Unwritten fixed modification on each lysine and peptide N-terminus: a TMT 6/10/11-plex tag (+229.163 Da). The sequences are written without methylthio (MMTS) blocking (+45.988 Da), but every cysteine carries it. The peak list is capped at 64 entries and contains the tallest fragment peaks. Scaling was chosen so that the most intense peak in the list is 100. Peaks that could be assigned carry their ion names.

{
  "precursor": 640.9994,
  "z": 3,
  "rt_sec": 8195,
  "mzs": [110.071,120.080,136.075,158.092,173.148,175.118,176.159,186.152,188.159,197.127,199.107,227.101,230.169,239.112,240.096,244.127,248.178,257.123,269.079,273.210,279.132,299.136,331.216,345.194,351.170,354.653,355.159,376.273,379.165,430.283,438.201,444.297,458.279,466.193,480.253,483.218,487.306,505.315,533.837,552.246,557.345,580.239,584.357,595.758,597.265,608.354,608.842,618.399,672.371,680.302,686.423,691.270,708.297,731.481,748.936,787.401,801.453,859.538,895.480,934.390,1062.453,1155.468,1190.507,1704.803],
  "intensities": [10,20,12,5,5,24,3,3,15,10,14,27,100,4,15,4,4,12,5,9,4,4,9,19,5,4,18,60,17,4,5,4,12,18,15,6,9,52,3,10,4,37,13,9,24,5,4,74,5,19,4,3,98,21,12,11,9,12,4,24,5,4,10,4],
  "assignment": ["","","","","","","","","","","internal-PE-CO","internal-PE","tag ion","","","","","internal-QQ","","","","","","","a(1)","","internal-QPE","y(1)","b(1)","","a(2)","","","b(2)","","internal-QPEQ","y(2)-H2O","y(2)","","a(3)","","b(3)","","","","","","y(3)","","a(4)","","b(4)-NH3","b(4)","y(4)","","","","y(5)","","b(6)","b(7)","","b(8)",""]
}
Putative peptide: CSNQPEQQILEK
Confidence in the match: 0.99
Modifications: only the fixed ones; Chemical formula: C75[13C]8H139N19[15N]2O26S2; Calculated monoisotopic mass: 1919.9851 Da; Error: -4.5 ppm; Share of listed intensity explained: 66%; Cleavages seen: 10 of 11; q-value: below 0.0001; Neutral mass: 1919.976 Da

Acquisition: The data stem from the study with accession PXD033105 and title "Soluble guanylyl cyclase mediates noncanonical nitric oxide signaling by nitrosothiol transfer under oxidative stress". Species in the dataset: Mus musculus and Rattus norvegicus. The sample was digested using trypsin. The spectra were recorded on Q Exactive HF.